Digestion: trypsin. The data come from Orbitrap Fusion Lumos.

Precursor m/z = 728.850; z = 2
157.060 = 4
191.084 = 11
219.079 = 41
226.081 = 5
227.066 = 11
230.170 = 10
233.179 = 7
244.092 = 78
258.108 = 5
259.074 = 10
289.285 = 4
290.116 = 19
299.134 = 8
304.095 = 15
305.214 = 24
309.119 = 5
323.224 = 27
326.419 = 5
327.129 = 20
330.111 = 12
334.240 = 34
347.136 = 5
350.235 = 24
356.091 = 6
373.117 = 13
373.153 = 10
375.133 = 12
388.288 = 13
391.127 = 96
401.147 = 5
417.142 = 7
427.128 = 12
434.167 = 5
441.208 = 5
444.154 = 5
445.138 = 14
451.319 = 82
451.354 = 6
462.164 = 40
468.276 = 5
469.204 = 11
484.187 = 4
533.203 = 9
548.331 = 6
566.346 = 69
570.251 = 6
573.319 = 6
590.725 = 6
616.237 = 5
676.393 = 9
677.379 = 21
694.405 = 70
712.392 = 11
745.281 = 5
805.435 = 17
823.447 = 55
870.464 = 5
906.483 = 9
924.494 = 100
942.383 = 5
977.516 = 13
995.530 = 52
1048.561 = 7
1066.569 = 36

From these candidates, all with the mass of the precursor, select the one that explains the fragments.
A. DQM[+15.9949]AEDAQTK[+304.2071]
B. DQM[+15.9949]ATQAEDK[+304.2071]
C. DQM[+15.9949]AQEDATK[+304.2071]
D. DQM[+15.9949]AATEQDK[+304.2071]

(D)

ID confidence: very strong
Annotation:
451.319	y1
566.346	y2
694.405	y3
823.447	y4
924.494	y5
995.530	y6
1066.569	y7
244.092	b2
391.127	b3
462.164	b4
533.203	b5
548.331	y2-H2O
676.393	y3-H2O
677.379	y3-NH3
805.435	y4-H2O
906.483	y5-H2O
977.516	y6-H2O
1048.561	y7-H2O
226.081	b2-H2O
227.066	b2-NH3
327.129	b3-CH4SO
373.117	b3-H2O
444.154	b4-H2O
445.138	b4-NH3
469.204	b5-CH4SO
570.251	b6-CH4SO
616.237	b6-H2O
745.281	b7-H2O
942.383	b9-CH4SO
434.167	a4
191.084	int. M[+15.9949]A-CO
219.079	int. M[+15.9949]A
258.108	int. EQ
290.116	int. M[+15.9949]AA
347.136	int. QM[+15.9949]A
305.214	whole tag